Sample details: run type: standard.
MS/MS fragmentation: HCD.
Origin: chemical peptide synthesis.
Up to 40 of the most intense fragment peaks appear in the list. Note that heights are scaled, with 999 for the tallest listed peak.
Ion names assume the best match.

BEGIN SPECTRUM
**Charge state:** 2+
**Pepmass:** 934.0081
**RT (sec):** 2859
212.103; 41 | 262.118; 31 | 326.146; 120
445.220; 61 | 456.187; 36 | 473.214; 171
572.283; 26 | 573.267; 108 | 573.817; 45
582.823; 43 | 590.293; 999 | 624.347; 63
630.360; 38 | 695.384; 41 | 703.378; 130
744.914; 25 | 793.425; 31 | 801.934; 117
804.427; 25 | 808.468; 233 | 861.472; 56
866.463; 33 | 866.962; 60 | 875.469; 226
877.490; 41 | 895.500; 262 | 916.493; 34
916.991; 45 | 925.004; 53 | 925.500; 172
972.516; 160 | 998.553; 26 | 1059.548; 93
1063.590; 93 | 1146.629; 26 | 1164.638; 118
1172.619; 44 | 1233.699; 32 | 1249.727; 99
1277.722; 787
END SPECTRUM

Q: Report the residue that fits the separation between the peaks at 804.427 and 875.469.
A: Measured gap 71.042 versus residue mass 71.037: a match to alanine (A).

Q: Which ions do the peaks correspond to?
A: 590.293 = y5, 703.378 = y6 +L, 804.427 = y7 +T, 875.469 = y8 +A, 972.516 = y9 +P, 1059.548 = y10 +S, 624.347 = b5, 695.384 = b6 +A, 808.468 = b7 +L, 895.500 = b8 +S, 1063.590 = b10 +PA, 1164.638 = b11 +T, 582.823 = b11^2+, 1277.722 = b12 +L, 744.914 = b14^2+ +PN, 801.934 = b15^2+ +N, 573.267 = y5-NH3, 877.490 = b8-H2O, 1146.629 = b11-H2O, 573.817 = b11-H2O^2+, 630.360 = b12-H2O^2+, 793.425 = b15-NH3^2+, 866.463 = b16-H2O^2+, 866.962 = b16-NH3^2+, 1249.727 = a12, 925.004 = precursor-H2O^2+, 925.500 = precursor-NH3^2+, 212.103 = int PN, 262.118 = int NF, 326.146 = int PNN, 473.214 = int PNNF

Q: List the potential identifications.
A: PQRLEALSPATLPNNFV
Confidence: 0.99

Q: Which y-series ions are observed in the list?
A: y5, y6, y7, y8, y9 and y10.

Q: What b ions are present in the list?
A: b5, b6, b7, b8, b10, b11, b12, b14 and b15.

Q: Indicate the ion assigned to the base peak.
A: Assignment for m/z 590.293: y5, i.e. the last 5 residues (PNNFV), charge 1+.

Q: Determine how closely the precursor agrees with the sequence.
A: The deviation from the calculated m/z of 934.0072 is +0.9 ppm.